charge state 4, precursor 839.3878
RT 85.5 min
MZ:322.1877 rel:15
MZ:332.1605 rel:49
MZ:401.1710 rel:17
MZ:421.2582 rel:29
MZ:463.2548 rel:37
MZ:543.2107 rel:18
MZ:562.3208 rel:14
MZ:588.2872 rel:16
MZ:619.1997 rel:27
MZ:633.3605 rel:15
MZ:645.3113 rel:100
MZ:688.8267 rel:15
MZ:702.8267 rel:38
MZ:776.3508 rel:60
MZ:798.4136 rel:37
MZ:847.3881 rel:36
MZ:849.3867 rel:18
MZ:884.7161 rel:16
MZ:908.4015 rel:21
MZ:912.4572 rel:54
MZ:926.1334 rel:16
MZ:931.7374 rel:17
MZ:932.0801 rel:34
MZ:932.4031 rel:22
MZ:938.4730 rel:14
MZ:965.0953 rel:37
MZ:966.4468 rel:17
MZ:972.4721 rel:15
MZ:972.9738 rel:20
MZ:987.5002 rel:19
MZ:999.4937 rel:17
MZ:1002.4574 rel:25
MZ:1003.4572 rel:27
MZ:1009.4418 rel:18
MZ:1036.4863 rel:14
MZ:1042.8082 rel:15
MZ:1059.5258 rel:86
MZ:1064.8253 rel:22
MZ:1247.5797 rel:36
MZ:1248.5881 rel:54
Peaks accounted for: y_5 at 645.3113, y_6 at 776.3508, b_3-H2O at 332.1605, b_4 at 463.2548, y_7 at 847.3881, y_26 3+ isotope at 932.0801, y_28 3+ at 1002.4574, y_26 3+ at 931.7374, y_4 at 588.2872, b_6 at 633.3605, y_2 at 322.1877, b_5 at 562.3208
Ranking:
- YSVIVAATASDAAPLQYLAPYSGC[Carbamidomethyl]AMGEHFR + a calcium ion in place of two protons (+37.947 Da) (site open) (0.40)

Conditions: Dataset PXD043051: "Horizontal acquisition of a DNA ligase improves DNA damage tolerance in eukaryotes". Sample from Adineta vaga. Peptides were produced with trypsin as the protease. What were the spectra measured on? timsTOF Pro.